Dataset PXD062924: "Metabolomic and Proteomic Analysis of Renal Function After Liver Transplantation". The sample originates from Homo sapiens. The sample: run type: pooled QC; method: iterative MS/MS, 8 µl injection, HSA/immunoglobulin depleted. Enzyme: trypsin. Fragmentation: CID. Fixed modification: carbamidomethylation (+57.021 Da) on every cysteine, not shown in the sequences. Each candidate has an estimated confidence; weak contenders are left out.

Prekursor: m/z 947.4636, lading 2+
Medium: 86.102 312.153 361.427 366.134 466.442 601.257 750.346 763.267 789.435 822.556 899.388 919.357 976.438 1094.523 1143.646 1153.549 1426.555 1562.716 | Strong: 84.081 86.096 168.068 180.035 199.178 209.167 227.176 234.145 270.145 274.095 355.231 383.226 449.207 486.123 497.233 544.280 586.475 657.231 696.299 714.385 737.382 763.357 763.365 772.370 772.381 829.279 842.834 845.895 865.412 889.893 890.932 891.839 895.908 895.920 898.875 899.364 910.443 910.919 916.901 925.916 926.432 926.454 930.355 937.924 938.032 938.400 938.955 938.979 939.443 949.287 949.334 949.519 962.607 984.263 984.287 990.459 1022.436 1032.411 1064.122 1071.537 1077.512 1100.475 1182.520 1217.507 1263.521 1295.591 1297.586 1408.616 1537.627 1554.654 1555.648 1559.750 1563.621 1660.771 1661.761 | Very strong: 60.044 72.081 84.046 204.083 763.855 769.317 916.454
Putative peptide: unassigned